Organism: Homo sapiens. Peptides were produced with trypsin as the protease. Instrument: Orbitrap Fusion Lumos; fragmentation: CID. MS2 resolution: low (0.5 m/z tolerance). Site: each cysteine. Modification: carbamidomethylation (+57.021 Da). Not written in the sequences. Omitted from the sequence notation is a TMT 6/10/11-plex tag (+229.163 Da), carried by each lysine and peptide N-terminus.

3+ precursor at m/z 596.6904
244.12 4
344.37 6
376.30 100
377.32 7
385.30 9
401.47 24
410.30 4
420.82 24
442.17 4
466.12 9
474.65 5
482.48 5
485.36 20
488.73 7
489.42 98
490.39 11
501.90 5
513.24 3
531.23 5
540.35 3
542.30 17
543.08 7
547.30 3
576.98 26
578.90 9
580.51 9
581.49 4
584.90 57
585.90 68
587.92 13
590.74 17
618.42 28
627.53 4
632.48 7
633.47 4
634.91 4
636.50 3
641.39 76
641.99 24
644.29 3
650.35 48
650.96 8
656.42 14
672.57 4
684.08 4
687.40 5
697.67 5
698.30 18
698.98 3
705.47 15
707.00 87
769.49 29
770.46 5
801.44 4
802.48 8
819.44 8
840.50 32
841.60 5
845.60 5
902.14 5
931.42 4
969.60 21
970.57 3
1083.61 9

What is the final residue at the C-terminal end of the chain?
Lysine (K)

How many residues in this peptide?
12 amino acid residues.

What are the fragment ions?
376.30 y1 +K, 489.42 y2 +L, 618.42 y3 +E, 705.47 y4 +S, 819.44 y5 +N, 410.30 y5²⁺, 656.42 b4, 769.49 b5 +L, 385.30 b5²⁺, 840.50 b6 +A, 420.82 b6²⁺, 969.60 b7 +E, 485.36 b7²⁺, 1083.61 b8 +N, 542.30 b8²⁺, 585.90 b9²⁺ +S, 650.35 b10²⁺ +E, 707.00 b11²⁺ +L, 687.40 y4-H2O, 801.44 y5-H2O, 802.48 y5-NH3, 576.98 b9-H2O²⁺, 641.39 b10-H2O²⁺, 590.74 p-H2O³⁺, 377.32 y1 iso1, 490.39 y2 iso1, 770.46 b5 iso1, 841.60 b6 iso1, 970.57 b7 iso1

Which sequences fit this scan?
LEALLAENSELK
Confidence in the match: 99%